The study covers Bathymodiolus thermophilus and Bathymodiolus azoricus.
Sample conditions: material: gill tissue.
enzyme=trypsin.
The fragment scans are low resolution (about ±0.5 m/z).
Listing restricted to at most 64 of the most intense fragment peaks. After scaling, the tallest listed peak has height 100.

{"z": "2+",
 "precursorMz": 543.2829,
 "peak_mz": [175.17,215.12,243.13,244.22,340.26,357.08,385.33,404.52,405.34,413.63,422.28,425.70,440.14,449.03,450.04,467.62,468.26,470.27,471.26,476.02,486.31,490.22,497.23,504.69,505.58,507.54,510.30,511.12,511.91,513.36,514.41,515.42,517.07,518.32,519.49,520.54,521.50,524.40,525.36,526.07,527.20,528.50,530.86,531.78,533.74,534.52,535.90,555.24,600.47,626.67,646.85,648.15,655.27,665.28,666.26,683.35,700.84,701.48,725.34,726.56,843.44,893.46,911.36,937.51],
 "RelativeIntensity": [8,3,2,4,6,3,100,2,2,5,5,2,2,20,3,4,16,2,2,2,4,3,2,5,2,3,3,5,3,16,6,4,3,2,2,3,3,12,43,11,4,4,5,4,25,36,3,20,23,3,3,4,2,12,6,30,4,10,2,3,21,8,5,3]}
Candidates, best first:
* EIDQSQPLR 0.99
Modified residues: none
Theoretical neutral mass: 1084.5513 Da
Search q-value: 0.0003
Precursor neutral mass: 1084.551 Da
Matched peaks:
175.17,y1
215.12,a2
243.13,b2
340.26,b3-H2O
385.33,y3
422.28,y7++
468.26,b4-H2O
486.31,b4
513.36,y4
514.41,y4 isotope
534.52,precursor-H2O++
555.24,b5-H2O
600.47,y5
683.35,b6-H2O
701.48,b6
843.44,y7
893.46,b8-H2O